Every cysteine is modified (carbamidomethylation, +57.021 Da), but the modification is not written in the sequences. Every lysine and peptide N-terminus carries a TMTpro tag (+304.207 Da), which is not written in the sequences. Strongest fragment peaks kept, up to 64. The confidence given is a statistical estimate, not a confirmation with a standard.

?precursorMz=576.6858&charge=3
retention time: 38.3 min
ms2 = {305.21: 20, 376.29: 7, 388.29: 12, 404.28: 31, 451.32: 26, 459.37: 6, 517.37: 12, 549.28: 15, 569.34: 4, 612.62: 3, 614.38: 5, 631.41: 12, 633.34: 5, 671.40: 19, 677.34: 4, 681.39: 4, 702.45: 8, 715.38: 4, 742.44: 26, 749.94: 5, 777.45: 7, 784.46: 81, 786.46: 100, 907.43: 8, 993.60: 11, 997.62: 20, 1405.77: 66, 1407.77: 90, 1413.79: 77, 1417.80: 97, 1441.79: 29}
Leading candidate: VLNAQRAGYK (prob. 0.99)
Mods: only the fixed ones
Theoretical neutral mass: 1727.0339 Da
Mass error: +0.9 ppm
Source protein: E3 ubiquitin-protein ligase RNF13 (RNF13, O43567)
Taxon: Homo sapiens
Explained peaks:
| m/z | ion |
|---|---|
| 305.21 | intact tag |
| 376.29 | a_1 |
| 404.28 | b_1 |
| 451.32 | y_1 |
| 517.37 | b_2 |
| 614.38 | y_2 |
| 631.41 | b_3 |
| 671.40 | y_3 |
| 702.45 | b_4 |
| 742.44 | y_4 |

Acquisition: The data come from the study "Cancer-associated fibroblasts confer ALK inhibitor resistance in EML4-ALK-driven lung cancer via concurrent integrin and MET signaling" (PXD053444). The sample was sourced from Homo sapiens. Sample conditions: run type: fraction series; extract: whole proteome (no phospho-enrichment); tmt channels: vehicle (DMSO) or ALK inhibitor (AL1), monoculture or coculture with fibroblasts, 4 replicates each; fraction: 01. The proteins were cleaved with trypsin. Spectra from Q Exactive.